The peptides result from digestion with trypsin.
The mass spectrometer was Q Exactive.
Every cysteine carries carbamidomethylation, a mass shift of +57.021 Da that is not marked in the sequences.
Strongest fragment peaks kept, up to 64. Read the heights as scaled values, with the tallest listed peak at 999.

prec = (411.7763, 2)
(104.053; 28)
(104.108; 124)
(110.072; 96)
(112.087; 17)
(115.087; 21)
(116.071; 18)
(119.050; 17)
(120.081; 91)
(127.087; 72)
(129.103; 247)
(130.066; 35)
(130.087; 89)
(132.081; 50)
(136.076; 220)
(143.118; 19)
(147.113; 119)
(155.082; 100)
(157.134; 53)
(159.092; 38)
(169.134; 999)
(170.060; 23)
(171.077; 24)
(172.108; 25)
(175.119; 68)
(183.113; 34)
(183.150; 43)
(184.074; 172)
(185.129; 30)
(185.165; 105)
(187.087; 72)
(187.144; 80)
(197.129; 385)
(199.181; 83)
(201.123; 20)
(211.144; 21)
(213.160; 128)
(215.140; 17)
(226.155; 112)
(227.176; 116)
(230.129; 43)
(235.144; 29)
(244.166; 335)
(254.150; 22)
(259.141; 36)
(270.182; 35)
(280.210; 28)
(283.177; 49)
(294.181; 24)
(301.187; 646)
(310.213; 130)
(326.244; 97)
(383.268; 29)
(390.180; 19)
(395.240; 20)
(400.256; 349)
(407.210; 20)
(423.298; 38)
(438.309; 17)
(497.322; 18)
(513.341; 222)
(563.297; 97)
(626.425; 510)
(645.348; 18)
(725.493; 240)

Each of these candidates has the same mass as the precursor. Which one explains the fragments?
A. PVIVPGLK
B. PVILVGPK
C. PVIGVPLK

Chosen: B (PVILVGPK).

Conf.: near certain
Identified fragments:
int. GP-CO	127.09
y1-H2O	129.10
y1-NH3	130.09
y1	147.11
int. GP	155.08
a2	169.13
int. VI-CO	185.17
b2	197.13
int. IL-CO	199.18
int. VI	213.16
y2-H2O	226.16
int. IL	227.18
y2	244.17
int. VGP	254.15
int. LVG	270.18
y3-H2O	283.18
y3	301.19
b3	310.21
int. VIL	326.24
int. ILVG	383.27
y4	400.26
b4	423.30
y5	513.34
y6	626.43
y7	725.49